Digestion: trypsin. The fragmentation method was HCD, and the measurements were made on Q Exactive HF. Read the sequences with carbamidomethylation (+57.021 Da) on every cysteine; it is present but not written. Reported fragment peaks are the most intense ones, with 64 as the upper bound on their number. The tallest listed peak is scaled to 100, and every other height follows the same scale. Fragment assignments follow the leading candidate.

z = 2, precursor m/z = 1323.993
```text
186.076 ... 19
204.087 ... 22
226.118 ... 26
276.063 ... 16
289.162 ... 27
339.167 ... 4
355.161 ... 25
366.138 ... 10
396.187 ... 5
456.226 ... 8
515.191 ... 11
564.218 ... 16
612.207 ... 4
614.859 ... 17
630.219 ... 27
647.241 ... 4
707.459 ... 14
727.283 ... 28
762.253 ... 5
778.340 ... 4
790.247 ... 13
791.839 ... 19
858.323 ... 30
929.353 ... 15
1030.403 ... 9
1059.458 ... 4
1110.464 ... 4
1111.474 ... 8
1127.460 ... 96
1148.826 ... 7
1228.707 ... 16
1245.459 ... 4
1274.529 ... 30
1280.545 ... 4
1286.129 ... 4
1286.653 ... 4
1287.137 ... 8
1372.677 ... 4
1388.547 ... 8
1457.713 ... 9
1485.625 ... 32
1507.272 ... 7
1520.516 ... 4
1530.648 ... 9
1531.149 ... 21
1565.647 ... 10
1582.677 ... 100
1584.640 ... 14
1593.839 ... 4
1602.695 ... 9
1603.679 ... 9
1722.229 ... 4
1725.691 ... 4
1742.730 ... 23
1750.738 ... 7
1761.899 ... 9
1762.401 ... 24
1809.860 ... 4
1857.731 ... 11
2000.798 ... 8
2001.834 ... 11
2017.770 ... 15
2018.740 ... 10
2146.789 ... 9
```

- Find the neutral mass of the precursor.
  The calculation (m/z − 1.00728) × 2 returns 2645.971 Da.

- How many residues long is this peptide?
  21 residues long.

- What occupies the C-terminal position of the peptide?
  Arginine, symbol R.

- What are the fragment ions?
  y2 at 289.16, y4 at 564.22, y5 at 727.28, y6 at 858.32, y7 at 929.35, y8 at 1030.40, y9 at 1127.46, y10 at 1274.53, y12 at 1485.63, y13 at 1582.68, y13++ at 791.84, y14 at 1742.73, y15 at 1857.73, y16 at 2017.77, y17 at 2146.79, b2 at 276.06, b5 at 630.22, b6 at 790.25, b12 at 1520.52, y13-NH3 at 1565.65, y14-NH3 at 1725.69, b5-H2O at 612.21, a6 at 762.25, internal PQ at 226.12, internal PQE at 355.16, internal PPNF at 456.23, internal CPQE at 515.19

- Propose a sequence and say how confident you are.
  1. DCPQECDCPPNFPTAMYCDNR: firm